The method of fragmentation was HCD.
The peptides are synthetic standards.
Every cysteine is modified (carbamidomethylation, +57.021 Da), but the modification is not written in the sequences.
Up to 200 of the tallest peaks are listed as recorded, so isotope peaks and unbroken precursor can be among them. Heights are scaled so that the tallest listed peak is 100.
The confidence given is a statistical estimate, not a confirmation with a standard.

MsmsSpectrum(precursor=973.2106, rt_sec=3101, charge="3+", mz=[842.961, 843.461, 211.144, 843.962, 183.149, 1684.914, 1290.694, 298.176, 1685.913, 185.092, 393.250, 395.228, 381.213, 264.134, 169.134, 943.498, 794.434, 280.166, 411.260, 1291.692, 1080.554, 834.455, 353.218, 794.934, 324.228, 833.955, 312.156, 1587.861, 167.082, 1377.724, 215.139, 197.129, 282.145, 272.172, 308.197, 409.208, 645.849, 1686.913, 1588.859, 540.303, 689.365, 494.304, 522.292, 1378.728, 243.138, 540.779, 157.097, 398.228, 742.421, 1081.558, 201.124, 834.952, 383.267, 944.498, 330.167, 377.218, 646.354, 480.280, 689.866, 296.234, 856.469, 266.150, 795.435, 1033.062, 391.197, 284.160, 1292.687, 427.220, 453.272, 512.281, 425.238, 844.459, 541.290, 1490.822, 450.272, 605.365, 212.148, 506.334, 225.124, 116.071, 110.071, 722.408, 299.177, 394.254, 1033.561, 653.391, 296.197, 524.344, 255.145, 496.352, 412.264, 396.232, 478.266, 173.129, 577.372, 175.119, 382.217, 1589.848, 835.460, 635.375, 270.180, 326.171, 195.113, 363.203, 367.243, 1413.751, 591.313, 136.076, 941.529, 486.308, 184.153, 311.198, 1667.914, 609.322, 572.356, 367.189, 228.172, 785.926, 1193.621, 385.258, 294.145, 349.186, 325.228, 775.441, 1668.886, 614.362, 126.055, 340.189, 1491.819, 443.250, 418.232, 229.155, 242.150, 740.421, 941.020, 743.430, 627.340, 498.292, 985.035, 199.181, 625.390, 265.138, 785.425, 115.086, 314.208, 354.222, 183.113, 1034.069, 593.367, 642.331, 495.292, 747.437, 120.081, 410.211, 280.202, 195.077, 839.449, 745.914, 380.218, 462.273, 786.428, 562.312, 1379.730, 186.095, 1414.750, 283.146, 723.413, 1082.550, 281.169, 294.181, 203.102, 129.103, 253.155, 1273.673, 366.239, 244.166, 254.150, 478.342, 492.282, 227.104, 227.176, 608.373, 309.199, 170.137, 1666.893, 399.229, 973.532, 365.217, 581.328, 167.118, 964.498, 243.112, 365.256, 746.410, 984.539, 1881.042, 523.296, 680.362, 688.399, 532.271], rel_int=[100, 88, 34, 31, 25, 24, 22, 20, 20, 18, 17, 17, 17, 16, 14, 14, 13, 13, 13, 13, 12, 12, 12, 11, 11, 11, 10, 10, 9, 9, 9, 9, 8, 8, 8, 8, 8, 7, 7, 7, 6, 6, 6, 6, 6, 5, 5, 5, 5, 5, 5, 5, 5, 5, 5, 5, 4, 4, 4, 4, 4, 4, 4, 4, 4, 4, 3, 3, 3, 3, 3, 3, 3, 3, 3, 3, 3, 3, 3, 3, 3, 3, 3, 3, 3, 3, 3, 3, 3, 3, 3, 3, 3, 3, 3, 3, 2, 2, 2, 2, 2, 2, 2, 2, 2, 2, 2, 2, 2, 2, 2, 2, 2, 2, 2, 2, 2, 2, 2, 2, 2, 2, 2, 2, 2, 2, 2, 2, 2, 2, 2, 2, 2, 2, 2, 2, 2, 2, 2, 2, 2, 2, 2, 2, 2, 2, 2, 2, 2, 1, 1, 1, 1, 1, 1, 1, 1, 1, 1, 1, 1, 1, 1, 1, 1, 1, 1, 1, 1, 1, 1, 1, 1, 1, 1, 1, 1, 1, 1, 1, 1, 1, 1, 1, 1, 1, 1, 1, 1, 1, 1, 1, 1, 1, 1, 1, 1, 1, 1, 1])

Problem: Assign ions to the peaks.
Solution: 175.119 y1, 272.172 y2, 385.258 y3, 486.308 y4, 614.362 y5, 742.421 y6, 856.469 y7, 943.498 y8, 1080.554 y9, 540.779 y9^2, 1290.694 y11, 645.849 y11^2, 1377.724 y12, 689.365 y12^2, 1490.822 y13, 745.914 y13^2, 1587.861 y14, 794.434 y14^2, 1684.914 y15, 842.961 y15^2, 1881.042 y17, 941.020 y17^2, 984.539 y18^2, 1033.062 y19^2, 243.138 b2, 330.167 b3, 427.220 b4, 540.303 b5, 653.391 b6, 740.421 b7, 255.145 y2-NH3, 367.243 y3-H2O, 363.203 y6-NH3^2, 532.271 y9-NH3^2, 1273.673 y11-NH3, 680.362 y12-H2O^2, 785.425 y14-H2O^2, 785.926 y14-NH3^2, 1666.893 y15-H2O, 833.955 y15-H2O^2, 834.455 y15-NH3^2, 225.124 b2-H2O, 312.156 b3-H2O, 409.208 b4-H2O, 522.292 b5-H2O, 635.375 b6-H2O, 722.408 b7-H2O, 215.139 a2, 625.390 a6, 157.097 int(SP-CO), 167.082 int(SP-H2O), 167.118 int(PP-CO), 169.134 int(PV-CO), 173.129 int(LS-CO), 183.113 int(LS-H2O), 183.149 int(PL-CO), 185.092 int(SP), 195.113 int(PP), 197.129 int(PV), 199.181 int(LI-CO), 201.124 int(LS), 211.144 int(PL), 227.176 int(LI), 264.134 int(PSP-H2O), 266.150 int(SPV-H2O), 280.166 int(LSP-H2O), 282.145 int(PSP), 284.160 int(SPV), 294.181 int(PVP), 296.197 int(LIS-H2O), 298.176 int(LSP), 308.197 int(PPL), 314.208 int(LIS), 324.228 int(PLI), 381.213 int(PSPV), 395.228 int(LPSP), 411.260 int(LSPL), 478.266 int(PSPVP), 492.282 int(PPLSP), 524.344 int(PLISL), 605.365 int(PPLSPI), 110.071 immonium H, 170.137 int(PV-CO) iso1, 184.153 int(PL-CO) iso1, 186.095 int(SP) iso1, 212.148 int(PL) iso1, 265.138 int(PSP-H2O) iso1, 281.169 int(LSP-H2O) iso1, 283.146 int(PSP) iso1, 299.177 int(LSP) iso1, 309.199 int(PPL) iso1, 325.228 int(PLI) iso1, 382.217 int(PSPV) iso1, 396.232 int(LPSP) iso1, 410.211 b4-H2O iso1, 412.264 int(LSPL) iso1, 523.296 b5-H2O iso1, 646.354 y11^2 iso1, 689.866 y12^2 iso1, 723.413 b7-H2O iso1, 743.430 y6 iso1, 746.410 y13^2 iso1, 786.428 y14-NH3^2 iso1, 794.934 y14^2 iso1, 795.435 y14^2 iso2, 834.952 y15-NH3^2 iso1, 835.460 y15-NH3^2 iso2, 843.461 y15^2 iso1, 843.962 y15^2 iso2, 844.459 y15^2 iso3, 941.529 y17^2 iso1, 944.498 y8 iso1, 985.035 y18^2 iso1, 1033.561 y19^2 iso1, 1034.069 y19^2 iso2, 1081.558 y9 iso1, 1291.692 y11 iso1, 1292.687 y11 iso2, 1378.728 y12 iso1, 1379.730 y12 iso2, 1491.819 y13 iso1, 1588.859 y14 iso1, 1685.913 y15 iso1, 1686.913 y15 iso2

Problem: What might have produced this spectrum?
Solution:
#1 ELSPLISLPSPVPPLSPIHSNQQTLPR - 99%

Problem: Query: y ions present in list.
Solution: y1, y2, y3, y4, y5, y6, y7, y8, y9, y11, y12, y13, y14, y15, y17, y18 and y19.